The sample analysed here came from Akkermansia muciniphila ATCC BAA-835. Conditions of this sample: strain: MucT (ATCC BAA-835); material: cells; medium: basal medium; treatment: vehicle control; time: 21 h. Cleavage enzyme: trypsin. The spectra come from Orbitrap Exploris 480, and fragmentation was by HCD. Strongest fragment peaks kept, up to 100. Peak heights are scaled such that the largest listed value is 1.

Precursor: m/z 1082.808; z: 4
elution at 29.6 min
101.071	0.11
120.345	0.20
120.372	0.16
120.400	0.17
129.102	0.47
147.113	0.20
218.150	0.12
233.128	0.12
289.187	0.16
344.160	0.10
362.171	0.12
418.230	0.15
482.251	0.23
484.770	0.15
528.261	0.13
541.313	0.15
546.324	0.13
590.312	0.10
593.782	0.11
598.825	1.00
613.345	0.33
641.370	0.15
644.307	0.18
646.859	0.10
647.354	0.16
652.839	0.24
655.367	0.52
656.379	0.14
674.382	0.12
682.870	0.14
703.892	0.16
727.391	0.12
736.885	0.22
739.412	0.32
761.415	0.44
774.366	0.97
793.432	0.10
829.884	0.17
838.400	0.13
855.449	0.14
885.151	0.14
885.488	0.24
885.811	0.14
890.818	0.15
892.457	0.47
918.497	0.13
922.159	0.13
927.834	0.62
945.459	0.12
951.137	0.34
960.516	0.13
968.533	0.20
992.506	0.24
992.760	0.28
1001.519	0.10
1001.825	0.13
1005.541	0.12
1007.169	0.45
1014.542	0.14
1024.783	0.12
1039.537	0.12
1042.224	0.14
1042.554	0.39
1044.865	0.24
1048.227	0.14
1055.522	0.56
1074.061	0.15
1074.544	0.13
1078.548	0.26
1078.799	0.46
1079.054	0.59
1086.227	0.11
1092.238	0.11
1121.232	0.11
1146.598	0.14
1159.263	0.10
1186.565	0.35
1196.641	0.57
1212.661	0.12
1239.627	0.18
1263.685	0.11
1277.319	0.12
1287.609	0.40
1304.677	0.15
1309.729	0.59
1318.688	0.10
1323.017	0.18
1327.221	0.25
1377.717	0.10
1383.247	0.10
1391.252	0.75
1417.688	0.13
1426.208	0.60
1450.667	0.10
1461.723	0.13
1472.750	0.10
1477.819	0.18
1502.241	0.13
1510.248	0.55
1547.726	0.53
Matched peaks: 101.07 [imm(Q)], 129.10 [y1-H2O], 147.11 [y1], 218.15 [y2], 289.19 [y3], 344.16 [int(PYT-H2O)], 362.17 [int(PYT)], 418.23 [y4], 482.25 [b4-H2O], 484.77 [b8++], 528.26 [y9++], 541.31 [b9++], 546.32 [y5], 590.31 [b10-NH3++], 593.78 [y10++], 598.83 [b10++], 613.35 [b5], 644.31 [y11++], 646.86 [b11-NH3++], 655.37 [b11++], 656.38 [y6-H2O], 674.38 [y6], 703.89 [b12++], 727.39 [b6], 739.41 [b13++], 761.42 [y7], 774.37 [y13++], 829.88 [y14-NH3++], 838.40 [y14++], 855.45 [b7], 885.15 [b24+++], 885.49 [b24+++ isotope], 892.46 [y8], 927.83 [b25+++], 951.14 [y25+++], 968.53 [b8], 1007.17 [y27+++], 1014.54 [b27+++], 1044.87 [y28+++], 1048.23 [b28+++], 1055.52 [y9], 1078.55 [prec-NH3++++], 1078.80 [prec-NH3++++ isotope], 1079.05 [prec-NH3++++ 2nd isotope], 1186.57 [y10], 1196.64 [b10], 1212.66 [b22++], 1287.61 [y11], 1309.73 [b11], 1318.69 [b24-NH3++], 1327.22 [b24++], 1391.25 [b25++], 1417.69 [y25-NH3++], 1426.21 [y25++], 1450.67 [y12], 1461.72 [y26++], 1477.82 [b13], 1510.25 [y27++], 1547.73 [y13]
Proposed peptides:
  SFKHLNQLLDLPAPGGTHRIEVTQQPYTMYMSQKEAAK - 99%
Share of listed intensity explained: 74%; Source protein: Trypsin-like protein serine protease typically periplasmic contain C-terminal PDZ domain-like protein (Amuc_0670, B2UPX2); Position in protein: 473-510; Protein's organism: Akkermansia muciniphila; Neutral mass: 4327.203 Da; Order not fixed by the main ion series: S1-L5, P14-V22, T23-Q24